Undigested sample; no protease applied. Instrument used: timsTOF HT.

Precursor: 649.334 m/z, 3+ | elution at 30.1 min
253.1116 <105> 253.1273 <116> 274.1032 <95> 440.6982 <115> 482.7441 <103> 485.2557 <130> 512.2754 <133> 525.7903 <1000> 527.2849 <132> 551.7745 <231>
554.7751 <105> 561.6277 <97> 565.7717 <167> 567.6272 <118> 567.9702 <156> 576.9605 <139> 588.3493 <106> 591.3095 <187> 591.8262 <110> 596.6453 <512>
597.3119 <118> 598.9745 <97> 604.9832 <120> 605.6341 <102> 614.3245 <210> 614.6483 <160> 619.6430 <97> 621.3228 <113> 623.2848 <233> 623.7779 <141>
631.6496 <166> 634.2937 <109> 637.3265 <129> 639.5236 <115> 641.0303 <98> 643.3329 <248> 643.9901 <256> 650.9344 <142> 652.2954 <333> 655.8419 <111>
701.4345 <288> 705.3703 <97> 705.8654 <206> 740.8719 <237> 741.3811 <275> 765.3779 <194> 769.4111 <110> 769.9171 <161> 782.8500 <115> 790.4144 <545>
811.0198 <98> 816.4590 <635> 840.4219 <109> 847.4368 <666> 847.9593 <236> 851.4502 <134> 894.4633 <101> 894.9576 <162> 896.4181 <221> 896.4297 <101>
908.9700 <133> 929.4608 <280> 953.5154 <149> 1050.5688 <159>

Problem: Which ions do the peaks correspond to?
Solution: y10^2+ (525.79) | y8 (816.46) | y16^3+ (596.65) | b6 (652.30) | y7 (701.43) | precursor-18^3+ (643.33) | b11^2+ (623.28) | b8 (896.42) | b7 (765.38) | y11^2+ (591.31) | b10^2+ (565.77) | y16^2+ isotope (894.96) | y14^2+ isotope (769.92) | y10 (1050.57) | y9 (953.52) | y14^2+ (769.41) | b6-18 (634.29) | y6 (588.35) | y16^2+ (894.46) | y13^2+ (705.37)

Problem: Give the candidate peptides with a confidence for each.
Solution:
1. GTSYKDLMPHDLARAALS - very high